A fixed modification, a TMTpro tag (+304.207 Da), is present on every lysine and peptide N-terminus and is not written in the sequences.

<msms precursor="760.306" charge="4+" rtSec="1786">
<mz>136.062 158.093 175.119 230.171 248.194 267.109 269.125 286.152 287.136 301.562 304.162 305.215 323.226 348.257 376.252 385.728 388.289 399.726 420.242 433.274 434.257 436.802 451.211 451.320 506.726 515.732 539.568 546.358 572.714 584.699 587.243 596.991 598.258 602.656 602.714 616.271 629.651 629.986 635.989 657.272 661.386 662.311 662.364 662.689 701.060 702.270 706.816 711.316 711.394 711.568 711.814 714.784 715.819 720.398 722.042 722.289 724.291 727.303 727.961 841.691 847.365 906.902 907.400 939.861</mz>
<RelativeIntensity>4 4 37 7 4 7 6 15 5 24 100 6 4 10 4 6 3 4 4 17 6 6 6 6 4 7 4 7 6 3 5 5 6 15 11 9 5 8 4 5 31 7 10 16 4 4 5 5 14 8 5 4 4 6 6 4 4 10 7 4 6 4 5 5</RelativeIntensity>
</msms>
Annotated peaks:
304.162,y2
175.119,y1
661.386,b3
433.274,b1
286.152,y2-H2O
616.271,y5-H3PO4
546.358,b2
267.109,internal HE
515.732,y8-H3PO4²⁺
305.215,intact tag
451.211,y7-H3PO4²⁺
907.400,b13-H3PO4²⁺+i
706.816,b10-H3PO4²⁺
287.136,y2-NH3
399.726,b4²⁺
906.902,b13-H3PO4²⁺
715.819,y11-H3PO4²⁺
158.093,y1-NH3
Sequence: QLDHES[Phospho]DDADREDEERS[Phospho]QDER [very high, 99%]
Mods: phosphorylation on S6 and phosphorylation on S17; Formula: C106[13C]7H179N35[15N]2O57P2; Calculated mass: 3037.1896 Da; Taxon: Mus musculus; Measured neutral mass: 3037.195 Da

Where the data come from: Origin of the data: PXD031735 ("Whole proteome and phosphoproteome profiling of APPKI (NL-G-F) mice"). The sample was taken from Mus musculus. Protein digestion was performed with trypsin. Recorded with HCD fragmentation (instrument: Q Exactive HF).